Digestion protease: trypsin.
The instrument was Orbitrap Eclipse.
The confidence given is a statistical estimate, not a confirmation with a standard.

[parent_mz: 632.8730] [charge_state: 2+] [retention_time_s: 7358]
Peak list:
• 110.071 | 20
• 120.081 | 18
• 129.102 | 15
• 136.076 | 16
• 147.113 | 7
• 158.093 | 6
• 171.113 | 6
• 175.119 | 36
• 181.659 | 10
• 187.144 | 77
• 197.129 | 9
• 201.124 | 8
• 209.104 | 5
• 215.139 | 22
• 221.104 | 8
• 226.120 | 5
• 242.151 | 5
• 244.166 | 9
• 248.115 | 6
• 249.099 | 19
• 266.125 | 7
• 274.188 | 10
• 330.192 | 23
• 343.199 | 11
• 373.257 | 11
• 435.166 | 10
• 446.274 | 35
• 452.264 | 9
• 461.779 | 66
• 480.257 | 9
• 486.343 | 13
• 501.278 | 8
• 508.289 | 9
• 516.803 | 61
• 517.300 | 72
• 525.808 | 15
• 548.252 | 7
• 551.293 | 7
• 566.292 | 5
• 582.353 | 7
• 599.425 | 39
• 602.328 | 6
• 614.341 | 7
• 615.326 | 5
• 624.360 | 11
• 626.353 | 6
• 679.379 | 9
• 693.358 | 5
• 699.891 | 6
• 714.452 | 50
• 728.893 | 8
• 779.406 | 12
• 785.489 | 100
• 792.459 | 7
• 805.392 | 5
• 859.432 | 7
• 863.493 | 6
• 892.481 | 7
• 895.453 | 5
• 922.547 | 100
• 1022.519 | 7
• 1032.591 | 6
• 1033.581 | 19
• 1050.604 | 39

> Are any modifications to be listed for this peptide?
None to report.

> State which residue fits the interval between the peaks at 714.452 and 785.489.
The difference is 71.037, which corresponds to alanine (A), residue mass 71.037.

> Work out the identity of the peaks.
110.071 → immonium H
158.093 → y(1)-NH3
175.119 → y(1)
187.144 → a(2)
197.129 → b(2)-H2O
209.104 → internal HA
215.139 → b(2)
242.151 → internal IQ
266.125 → internal QH
274.188 → y(2)
343.199 → b(3)
373.257 → y(3)
452.264 → a(4)
461.779 → y(8)(2+)
480.257 → b(4)
486.343 → y(4)
516.803 → y(9)-H2O(2+)
517.300 → y(9)-H2O(2+)+i
525.808 → y(9)(2+)
551.293 → b(5)
582.353 → y(10)(2+)
599.425 → y(5)
624.360 → p-NH3(2+)
714.452 → y(6)
779.406 → b(7)
785.489 → y(7)
892.481 → b(8)
922.547 → y(8)
1032.591 → y(9)-H2O
1033.581 → y(9)-NH3
1050.604 → y(9)

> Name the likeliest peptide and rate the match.
TIQHADLLVVR
How sure: 99%

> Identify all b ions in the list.
b2, b3, b4, b5, b7 and b8.

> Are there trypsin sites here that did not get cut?
It has none.